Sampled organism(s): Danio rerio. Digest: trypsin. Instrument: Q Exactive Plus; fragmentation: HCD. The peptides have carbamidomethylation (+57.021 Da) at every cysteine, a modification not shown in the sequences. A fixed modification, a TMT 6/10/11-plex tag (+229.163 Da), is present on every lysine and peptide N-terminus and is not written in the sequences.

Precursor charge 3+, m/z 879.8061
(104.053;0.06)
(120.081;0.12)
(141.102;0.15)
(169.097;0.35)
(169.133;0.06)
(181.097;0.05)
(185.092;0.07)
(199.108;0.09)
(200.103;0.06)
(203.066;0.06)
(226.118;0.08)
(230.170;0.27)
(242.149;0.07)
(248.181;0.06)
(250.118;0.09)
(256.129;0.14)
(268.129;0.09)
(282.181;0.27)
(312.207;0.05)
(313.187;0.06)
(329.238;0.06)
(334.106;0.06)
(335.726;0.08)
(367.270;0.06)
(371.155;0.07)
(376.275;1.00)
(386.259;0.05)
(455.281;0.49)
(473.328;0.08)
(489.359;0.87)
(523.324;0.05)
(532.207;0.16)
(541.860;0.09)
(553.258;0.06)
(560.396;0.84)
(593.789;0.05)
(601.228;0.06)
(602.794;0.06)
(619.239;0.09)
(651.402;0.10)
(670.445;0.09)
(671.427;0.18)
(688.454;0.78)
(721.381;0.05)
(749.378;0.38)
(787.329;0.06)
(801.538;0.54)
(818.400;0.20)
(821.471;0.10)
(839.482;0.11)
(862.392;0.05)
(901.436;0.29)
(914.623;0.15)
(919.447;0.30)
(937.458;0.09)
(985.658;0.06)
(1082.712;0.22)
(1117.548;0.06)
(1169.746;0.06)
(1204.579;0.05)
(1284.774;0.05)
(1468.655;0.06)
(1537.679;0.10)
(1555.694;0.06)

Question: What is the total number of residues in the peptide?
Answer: A total of 21 residues.

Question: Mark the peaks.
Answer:
| m/z | ion |
|---|---|
| 376.275 | y1+ |
| 489.359 | y2+ |
| 560.396 | y3+ |
| 688.454 | y4+ |
| 801.538 | y5+ |
| 914.623 | y6+ |
| 985.658 | y7+ |
| 1082.712 | y8+ |
| 541.860 | y8++ |
| 1169.746 | y9+ |
| 1284.774 | y10+ |
| 329.238 | b1+ |
| 386.259 | b2+ |
| 553.258 | b3+ |
| 749.378 | b5+ |
| 937.458 | b7+ |
| 1468.655 | b12+ |
| 1555.694 | b13+ |
| 670.445 | y4-H2O+ |
| 671.427 | y4-NH3+ |
| 455.281 | b3-H3PO4+ |
| 651.402 | b5-H3PO4+ |
| 818.400 | b6-H2O+ |
| 839.482 | b7-H3PO4+ |
| 919.447 | b7-H2O+ |
| 1117.548 | b9-H2O+ |
| 1204.579 | b10-H2O+ |
| 1537.679 | b13-H2O+ |
| 721.381 | a5+ |
| 141.102 | internal-PA-CO |
| 169.097 | internal-PA |
| 181.097 | internal-TP-H2O |
| 185.092 | internal-SP |
| 199.108 | internal-TP |
| 200.103 | internal-QA |
| 203.066 | internal-DS |
| 242.149 | internal-LQ |
| 256.129 | internal-SPA |
| 282.181 | internal-PAL |
| 313.187 | internal-LQA |
| 334.106 | internal-SMD |
| 371.155 | internal-DSPA |
| 523.324 | internal-PALLQ |
| 532.207 | internal-PTSMD |
| 619.239 | internal-PTSMDS |
| 104.053 | imm. M |
| 230.170 | cleaved tag |

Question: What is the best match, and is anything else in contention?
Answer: VGS[+79.9663]PVSTPTSMDSPALLQALK
Match confidence: 99%